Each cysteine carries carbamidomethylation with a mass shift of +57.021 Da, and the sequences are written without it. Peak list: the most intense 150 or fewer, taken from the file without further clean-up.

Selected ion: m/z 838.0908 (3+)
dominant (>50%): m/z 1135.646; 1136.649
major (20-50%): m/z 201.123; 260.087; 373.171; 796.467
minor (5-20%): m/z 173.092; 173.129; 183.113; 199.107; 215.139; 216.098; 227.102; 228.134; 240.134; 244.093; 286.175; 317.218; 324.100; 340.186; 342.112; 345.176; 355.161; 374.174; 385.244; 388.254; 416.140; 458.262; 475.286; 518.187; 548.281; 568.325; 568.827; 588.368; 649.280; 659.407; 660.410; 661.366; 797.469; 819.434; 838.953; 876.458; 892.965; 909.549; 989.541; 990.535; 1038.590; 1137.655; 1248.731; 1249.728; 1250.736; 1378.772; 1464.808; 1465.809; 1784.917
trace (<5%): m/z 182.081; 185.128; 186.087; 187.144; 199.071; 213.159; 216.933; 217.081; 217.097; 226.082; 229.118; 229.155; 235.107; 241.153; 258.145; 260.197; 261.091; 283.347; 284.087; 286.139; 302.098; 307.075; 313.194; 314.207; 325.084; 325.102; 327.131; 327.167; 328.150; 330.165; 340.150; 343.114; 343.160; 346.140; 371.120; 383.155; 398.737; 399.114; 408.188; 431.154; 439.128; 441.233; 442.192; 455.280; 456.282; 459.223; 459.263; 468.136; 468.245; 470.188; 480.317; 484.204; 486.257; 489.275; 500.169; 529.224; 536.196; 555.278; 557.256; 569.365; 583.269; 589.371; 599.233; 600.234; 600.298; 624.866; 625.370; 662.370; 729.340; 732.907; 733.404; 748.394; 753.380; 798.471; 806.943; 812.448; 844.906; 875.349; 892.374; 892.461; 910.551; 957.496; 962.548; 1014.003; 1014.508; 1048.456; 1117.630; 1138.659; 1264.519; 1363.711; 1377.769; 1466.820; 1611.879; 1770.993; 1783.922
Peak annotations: a2 (173.129), b2-H2O (183.113), internal-AL (185.128), internal-SE-H2O (199.071), internal-PE-CO (199.107), b2 (201.123), internal-SAG (216.098), internal-SE (217.081), internal-FS-H2O (217.097), internal-NE-H2O (226.082), internal-PE (227.102), internal-IN (228.134), internal-DI (229.118), internal-FS (235.107), b3-H2O (240.134), internal-NE (244.093), b3 (258.145), internal-SGD (260.087), y2 (260.197), internal-SGD isotope (261.091), internal-EGD-H2O (284.087), internal-GDI (286.139), y6-NH3++ (286.175), internal-EGD (302.098), y3 (317.218), internal-SEL (330.165), internal-ELP (340.186), internal-DIN (343.160), a4 (345.176), b4-H2O (355.161), b4 (373.171), b4 isotope (374.174), y4 (388.254), y8++ (398.737), internal-NEGD (416.140), y9++ (455.280), y5-NH3 (458.262), y5-NH3 isotope (459.263), b5-H2O (468.245), y5 (475.286), b5 (486.257), internal-PELHA (548.281), y11++ (568.325), y11++ isotope (568.827), b6-NH3 (583.269), y6 (588.368), y6 isotope (589.371), b6 (600.298), y12++ (624.866), y12++ isotope (625.370), y7 (659.407), y7 isotope (660.410), internal-PELHAL (661.366), internal-PELHAL isotope (662.370), b7 (729.340), y14++ (732.907), y14++ isotope (733.404), y8 (796.467), y8 isotope (797.469), y8 2nd isotope (798.471), y17++ (892.461), y9 (909.549), y9 isotope (910.551), y19++ (1014.003), y19++ isotope (1014.508), y10 (1038.590), b10 (1048.456), y11-H2O (1117.630), y11 (1135.646), y11 isotope (1136.649), y11 2nd isotope (1137.655), y11 3rd isotope (1138.659), y12 (1248.731), y12 isotope (1249.728), y12 2nd isotope (1250.736), b12 (1264.519), y13 (1377.769), y13 isotope (1378.772), y14 (1464.808), y14 isotope (1465.809), y14 2nd isotope (1466.820), y15 (1611.879), y17 (1783.922)
Rank 1: ISGDINEGDFSELPELHALSAGLK
Posterior probability: 99%
Calculated mass: 2511.2493 Da; Precursor error: +0.5 ppm; Explained intensity: 74%; Bonds covered: 20 of 23; From protein: Acyl-coenzyme A oxidase (acox1, A0A8C4HZJ5); Protein's organism: Dicentrarchus labrax

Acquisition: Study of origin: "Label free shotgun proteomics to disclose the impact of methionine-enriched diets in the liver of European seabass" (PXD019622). Organism(s): Dicentrarchus labrax. Sample details: material: liver; time: 85 days of feeding. Digestion protease: trypsin. Measurements were performed with Q Exactive as the instrument.